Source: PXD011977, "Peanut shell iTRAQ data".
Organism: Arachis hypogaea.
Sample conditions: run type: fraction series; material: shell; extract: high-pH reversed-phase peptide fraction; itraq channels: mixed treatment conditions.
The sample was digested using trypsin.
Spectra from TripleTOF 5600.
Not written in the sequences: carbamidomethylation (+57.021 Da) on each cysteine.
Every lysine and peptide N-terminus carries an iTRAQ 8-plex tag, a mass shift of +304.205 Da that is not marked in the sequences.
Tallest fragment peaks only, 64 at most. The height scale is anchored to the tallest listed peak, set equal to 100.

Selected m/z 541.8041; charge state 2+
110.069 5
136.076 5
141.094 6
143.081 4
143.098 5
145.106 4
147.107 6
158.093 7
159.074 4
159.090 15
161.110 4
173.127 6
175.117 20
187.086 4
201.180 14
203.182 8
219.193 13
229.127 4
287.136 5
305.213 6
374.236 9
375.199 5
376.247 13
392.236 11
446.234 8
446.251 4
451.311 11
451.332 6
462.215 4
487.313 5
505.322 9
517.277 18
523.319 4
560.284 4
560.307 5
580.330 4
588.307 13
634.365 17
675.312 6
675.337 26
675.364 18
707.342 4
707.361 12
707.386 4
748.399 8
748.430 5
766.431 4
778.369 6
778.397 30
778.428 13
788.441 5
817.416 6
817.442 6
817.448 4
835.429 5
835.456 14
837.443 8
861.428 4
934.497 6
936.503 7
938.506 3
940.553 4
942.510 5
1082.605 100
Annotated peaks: {"175.12": "y1", "560.28": "y5", "707.36": "y6", "376.25": "b1", "523.32": "b2", "580.33": "b3", "766.43": "b4", "837.44": "b5", "158.09": "y1-NH3", "229.13": "y2-NH3", "748.40": "b4-H2O", "159.09": "imm. W", "305.21": "cleaved tag"}
Interpretation: AFGWAAR, probability 95%
Modifications: only the fixed ones
Molecular formula: C44[13C]7H75N14[15N]O11
Monoisotopic mass: 1081.5976 Da
Precursor error: -3.6 ppm
Observed mass: 1081.594 Da
Residues the ladder does not order: none